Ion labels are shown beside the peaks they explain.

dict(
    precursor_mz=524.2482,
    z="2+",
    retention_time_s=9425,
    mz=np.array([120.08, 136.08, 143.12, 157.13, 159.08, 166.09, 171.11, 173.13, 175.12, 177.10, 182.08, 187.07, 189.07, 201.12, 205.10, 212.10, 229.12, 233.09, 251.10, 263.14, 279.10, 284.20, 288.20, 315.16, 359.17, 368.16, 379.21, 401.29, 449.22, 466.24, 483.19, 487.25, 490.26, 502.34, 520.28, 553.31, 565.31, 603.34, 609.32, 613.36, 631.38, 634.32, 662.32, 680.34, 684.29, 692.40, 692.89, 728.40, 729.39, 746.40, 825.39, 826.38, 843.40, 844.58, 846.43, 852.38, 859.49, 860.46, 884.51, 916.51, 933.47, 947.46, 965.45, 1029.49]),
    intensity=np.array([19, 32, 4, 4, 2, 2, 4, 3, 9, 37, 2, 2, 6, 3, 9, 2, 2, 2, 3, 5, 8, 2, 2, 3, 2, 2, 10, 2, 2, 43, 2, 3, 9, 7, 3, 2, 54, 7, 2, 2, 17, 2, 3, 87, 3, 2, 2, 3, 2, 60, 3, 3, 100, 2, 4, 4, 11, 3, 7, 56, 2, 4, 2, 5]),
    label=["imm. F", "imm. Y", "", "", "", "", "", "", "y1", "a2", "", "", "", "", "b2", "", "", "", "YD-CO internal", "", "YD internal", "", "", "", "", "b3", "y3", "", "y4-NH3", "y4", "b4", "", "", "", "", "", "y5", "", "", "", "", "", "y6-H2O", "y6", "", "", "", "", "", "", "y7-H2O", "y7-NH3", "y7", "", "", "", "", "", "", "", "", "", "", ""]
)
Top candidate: GFYDVSGFR (prob. 99%)
Calculated mass: 1046.4821 Da
Precursor mass error: -0.3 ppm
Intensity explained: 60%
Cleavages seen: 6 of 8

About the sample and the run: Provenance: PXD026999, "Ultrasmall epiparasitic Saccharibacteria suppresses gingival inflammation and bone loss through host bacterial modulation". Sample from Schaalia odontolytica. Recorded for this sample: material: cell wall; medium: brain heart infusion (BHI) broth; time: 24 h growth; extract: mutanolysin-released cell wall proteins. Digestion: trypsin. Measured on Orbitrap Fusion.